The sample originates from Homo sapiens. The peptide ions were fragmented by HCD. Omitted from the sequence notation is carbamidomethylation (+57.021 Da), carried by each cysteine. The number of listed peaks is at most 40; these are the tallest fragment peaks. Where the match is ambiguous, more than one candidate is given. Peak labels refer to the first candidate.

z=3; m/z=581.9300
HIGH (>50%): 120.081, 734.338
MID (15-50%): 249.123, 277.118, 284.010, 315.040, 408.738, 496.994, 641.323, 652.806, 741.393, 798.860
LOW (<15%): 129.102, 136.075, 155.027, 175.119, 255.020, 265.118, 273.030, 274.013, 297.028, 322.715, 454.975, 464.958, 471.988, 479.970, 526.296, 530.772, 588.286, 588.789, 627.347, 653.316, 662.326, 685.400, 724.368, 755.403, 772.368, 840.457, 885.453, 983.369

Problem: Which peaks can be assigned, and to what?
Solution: 120.081 imm(F); 136.075 imm(Y); 175.119 y1; 249.123 a2; 277.118 b2; 322.715 y5 2+; 408.738 y7 2+; 530.772 y9 2+; 588.286 y10 2+; 588.789 y10 2+ 13C; 652.806 y11 2+; 734.338 y12 2+; 798.860 y13 2+

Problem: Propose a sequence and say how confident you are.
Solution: {"FEYEDEDGDRITVR": "very high"}

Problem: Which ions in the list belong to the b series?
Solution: b2.

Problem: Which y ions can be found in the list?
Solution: y1, y5, y7, y9, y10, y11, y12 and y13.

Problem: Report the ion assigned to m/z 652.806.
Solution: Ion: y11 2+. m/z: 652.806. Corresponds to the last 11 residues (EDEDGDRITVR), charge 2+.